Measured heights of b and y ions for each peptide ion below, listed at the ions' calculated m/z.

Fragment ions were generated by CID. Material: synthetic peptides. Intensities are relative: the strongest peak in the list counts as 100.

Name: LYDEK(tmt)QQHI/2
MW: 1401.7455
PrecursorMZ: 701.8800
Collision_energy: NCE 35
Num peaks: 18
269.161 9 y2
392.182 2 b3
397.219 1 y3
441.772 5 y5(2+)
503.774 1 b6(2+)
506.293 13 y6(2+)
521.224 1 b4
525.278 2 y4
563.806 22 y7(2+)
567.803 3 b7(2+)
636.333 100 b8(2+)
645.338 40 y8(2+)
878.482 7 b5
882.536 2 y5
1006.541 11 b6
1011.578 1 y6
1126.605 3 y7
1134.599 25 b7

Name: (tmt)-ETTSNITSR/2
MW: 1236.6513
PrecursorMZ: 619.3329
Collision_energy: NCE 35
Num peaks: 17
175.119 5 y1
262.151 5 y2
359.213 46 b1
363.199 10 y3
440.230 1 y8(2+)
460.260 20 b2
476.283 13 y4
561.308 22 b3
590.326 11 y5
648.340 15 b4
677.358 21 y6
762.383 96 b5
778.405 33 y7
875.467 93 b6
879.453 100 y8
976.515 46 b7
1063.547 31 b8

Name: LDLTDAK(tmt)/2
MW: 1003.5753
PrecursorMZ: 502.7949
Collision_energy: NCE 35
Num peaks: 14
229.118 10 b2
332.197 3 y4(2+)
342.202 20 b3
376.276 83 y1
388.739 56 y5(2+)
443.250 38 b4
446.253 10 y6(2+)
447.313 73 y2
558.277 38 b5
562.340 100 y3
629.314 36 b6
663.387 65 y4
776.472 13 y5
891.498 2 y6

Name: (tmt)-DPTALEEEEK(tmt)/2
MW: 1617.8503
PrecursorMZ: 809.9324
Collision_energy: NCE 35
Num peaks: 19
345.197 77 b1
376.276 30 y1
442.250 2 b2
505.318 23 y2
543.298 7 b3
614.335 19 b4
634.361 23 y3
637.838 6 y9(2+)
727.419 20 b5
763.404 31 y4
856.461 23 b6
892.446 28 y5
985.504 15 b7
1005.530 25 y6
1076.567 12 y7
1114.547 19 b8
1177.615 6 y8
1243.589 17 b9
1274.668 100 y9

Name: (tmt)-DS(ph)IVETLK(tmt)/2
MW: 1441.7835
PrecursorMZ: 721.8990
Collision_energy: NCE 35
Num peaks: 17
345.197 75 b1
360.229 2 y4(2+)
376.276 100 y1
409.763 2 y5(2+)
466.305 3 y6(2+)
489.360 41 y2
512.195 25 b2
549.804 8 y7(2+)
590.407 71 y3
625.280 11 b3
724.348 2 b4
818.518 81 y5
853.391 36 b5
931.603 96 y6
954.438 6 b6
1067.522 15 b7
1098.601 42 y7

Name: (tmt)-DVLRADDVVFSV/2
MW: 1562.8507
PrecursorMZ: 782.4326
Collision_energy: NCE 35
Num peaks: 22
345.197 9 b1
352.187 2 y3
444.266 5 b2
450.261 31 b6(2+)
507.775 84 b7(2+)
550.324 1 y5
557.350 30 b3
606.843 65 b9(2+)
610.338 1 y11(2+)
665.350 2 y6
680.377 100 b10(2+)
713.451 5 b4
723.893 53 b11(2+)
851.415 2 y8
899.515 8 b6
1007.516 2 y9
1014.542 10 b7
1113.610 9 b8
1120.600 3 y10
1212.679 23 b9
1219.668 8 y11
1359.747 7 b10

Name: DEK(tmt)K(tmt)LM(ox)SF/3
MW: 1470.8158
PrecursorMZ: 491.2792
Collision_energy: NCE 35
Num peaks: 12
166.086 10 y1
245.077 3 b2
253.118 39 y2
301.671 2 b3(2+)
400.154 18 y3
480.300 57 b4(2+)
513.238 7 y4
536.842 54 b5(2+)
602.335 13 b3
610.360 100 b6(2+)
614.380 15 y6(2+)
653.876 26 b7(2+)

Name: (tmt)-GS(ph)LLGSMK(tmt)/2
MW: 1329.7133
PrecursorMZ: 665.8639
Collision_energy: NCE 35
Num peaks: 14
287.192 11 b1
376.276 38 y1
454.190 22 b2
507.316 24 y2
567.274 7 b3
594.348 35 y3
651.370 91 y4
680.358 44 b4
737.380 17 b5
764.454 64 y5
824.412 3 b6
877.538 100 y6
955.452 5 b7
1044.536 2 y7

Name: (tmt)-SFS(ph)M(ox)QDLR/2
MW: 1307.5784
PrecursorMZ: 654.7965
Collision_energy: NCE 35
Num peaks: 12
288.203 100 y2
317.202 2 b1
403.230 2 y3
464.271 4 b2
531.289 3 y4
631.269 2 b3
678.324 12 y5
845.322 2 y6
906.363 4 b5
992.391 1 y7
1021.390 50 b6
1134.474 4 b7

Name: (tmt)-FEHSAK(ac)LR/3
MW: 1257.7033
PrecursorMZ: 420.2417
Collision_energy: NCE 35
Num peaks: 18
175.119 6 y1
229.658 5 y3(2+)
265.176 3 y4(2+)
288.203 7 y2
308.692 38 y5(2+)
322.174 100 b3(2+)
365.690 53 b4(2+)
377.239 24 b1
401.208 13 b5(2+)
441.743 2 y7(2+)
458.309 32 y3
486.261 11 b6(2+)
506.281 77 b2
529.346 45 y4
542.803 11 b7(2+)
616.378 66 y5
643.340 17 b3
801.409 2 b5

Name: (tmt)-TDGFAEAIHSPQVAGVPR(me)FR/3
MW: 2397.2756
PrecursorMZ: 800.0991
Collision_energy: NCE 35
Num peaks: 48
295.182 1 y4(2+)
322.187 2 y2
331.218 6 b1
344.716 3 y5(2+)
373.227 4 y6(2+)
408.746 4 y7(2+)
446.245 38 b2
458.280 8 y8(2+)
492.304 3 y3
503.266 9 b3
522.309 3 y9(2+)
570.835 26 y10(2+)
586.301 41 b9(2+)
589.357 13 y4
614.352 22 y11(2+)
629.817 59 b10(2+)
650.335 17 b4
678.343 13 b11(2+)
682.881 21 y12(2+)
688.425 8 y5
721.372 18 b5
739.423 17 y13(2+)
742.373 34 b12(2+)
745.447 21 y6
774.942 66 y14(2+)
791.907 61 b13(2+)
816.484 12 y7
827.425 11 b14(2+)
839.463 13 y15(2+)
850.414 38 b6
855.936 10 b15(2+)
874.981 7 y16(2+)
905.470 12 b16(2+)
915.552 6 y8
921.452 52 b7
948.516 7 y17(2+)
953.997 14 b17(2+)
977.026 89 y18(2+)
1034.536 100 b8
1039.055 5 b18(2+)
1043.611 4 y9
1112.589 36 b19(2+)
1140.664 27 y10
1171.594 28 b9
1227.696 9 y11
1258.627 34 b10
1364.755 2 y12
1477.839 1 y13

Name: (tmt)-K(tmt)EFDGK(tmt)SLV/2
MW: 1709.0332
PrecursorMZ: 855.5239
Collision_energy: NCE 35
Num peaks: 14
489.787 5 b4(2+)
587.428 12 b1
675.460 2 y4
696.926 14 b6(2+)
716.471 11 b2
732.482 95 y5
740.442 13 b7(2+)
796.984 22 b8(2+)
847.509 3 y6
863.539 2 b3
978.566 100 b4
994.577 9 y7
1035.588 2 b5
1123.620 9 y8

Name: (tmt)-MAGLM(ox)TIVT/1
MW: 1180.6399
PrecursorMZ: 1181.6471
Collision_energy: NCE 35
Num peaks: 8
361.211 2 b1
432.248 4 b2
489.269 6 b3
602.353 14 b4
749.389 10 b5
850.436 20 b6
963.520 64 b7
1062.589 100 b8

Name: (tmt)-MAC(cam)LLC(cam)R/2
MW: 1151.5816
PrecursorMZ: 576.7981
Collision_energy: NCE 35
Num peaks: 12
175.119 14 y1
335.150 11 y2
361.211 33 b1
432.248 17 b2
448.234 9 y3
561.318 9 y4
592.278 30 b3
705.363 64 b4
721.348 20 y5
792.385 56 y6
818.447 100 b5
978.477 31 b6